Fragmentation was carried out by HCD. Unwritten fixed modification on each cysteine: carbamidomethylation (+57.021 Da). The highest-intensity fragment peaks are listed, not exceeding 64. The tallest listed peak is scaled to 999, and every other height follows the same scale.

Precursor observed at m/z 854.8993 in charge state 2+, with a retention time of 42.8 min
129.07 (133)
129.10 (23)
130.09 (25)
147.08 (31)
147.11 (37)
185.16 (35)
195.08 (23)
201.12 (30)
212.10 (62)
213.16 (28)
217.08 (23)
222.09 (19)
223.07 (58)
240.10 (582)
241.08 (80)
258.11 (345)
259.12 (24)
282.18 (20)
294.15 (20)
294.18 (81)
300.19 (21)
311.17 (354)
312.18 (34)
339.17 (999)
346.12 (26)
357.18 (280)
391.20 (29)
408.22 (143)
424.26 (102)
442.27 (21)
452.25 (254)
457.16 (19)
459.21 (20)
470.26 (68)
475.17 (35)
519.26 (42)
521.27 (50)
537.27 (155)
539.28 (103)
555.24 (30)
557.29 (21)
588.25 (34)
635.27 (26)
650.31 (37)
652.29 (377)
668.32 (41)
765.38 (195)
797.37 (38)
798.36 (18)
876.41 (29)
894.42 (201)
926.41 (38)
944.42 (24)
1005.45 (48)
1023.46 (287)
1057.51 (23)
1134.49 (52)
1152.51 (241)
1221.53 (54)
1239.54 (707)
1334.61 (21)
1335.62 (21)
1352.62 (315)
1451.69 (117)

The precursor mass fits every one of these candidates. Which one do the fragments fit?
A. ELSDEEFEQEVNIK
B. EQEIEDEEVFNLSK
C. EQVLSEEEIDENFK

Best fit: C
A count of matched b and y ions gives 1 for A, 3 for B and 18 for C.

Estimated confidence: firm, 99%
Annotation:
ion	m/z
y1	147.11
y2	294.18
y3	408.22
y4	537.27
y5	652.29
y6	765.38
y7	894.42
y8	1023.46
y9	1152.51
y10	1239.54
y11	1352.62
y12	1451.69
b2	258.11
b3	357.18
b4	470.26
b5	557.29
b8	944.42
b9	1057.51
y1-H2O	129.10
y1-NH3	130.09
y3-NH3	391.20
y4-H2O	519.26
y5-NH3	635.27
y7-H2O	876.41
y8-H2O	1005.45
y9-H2O	1134.49
y10-H2O	1221.53
y11-H2O	1334.61
b2-H2O	240.10
b2-NH3	241.08
b3-H2O	339.17
b4-H2O	452.25
b5-H2O	539.28
b6-H2O	668.32
b7-H2O	797.37
b7-NH3	798.36
b8-H2O	926.41
a4	442.27
VL-CO internal	185.16
LS internal	201.12
VL internal	213.16
SE internal	217.08
VLS-H2O internal	282.18
VLS internal	300.19
SEE internal	346.12
LSEE internal	459.21
SEEE internal	475.17
y11-H2O 13C	1335.62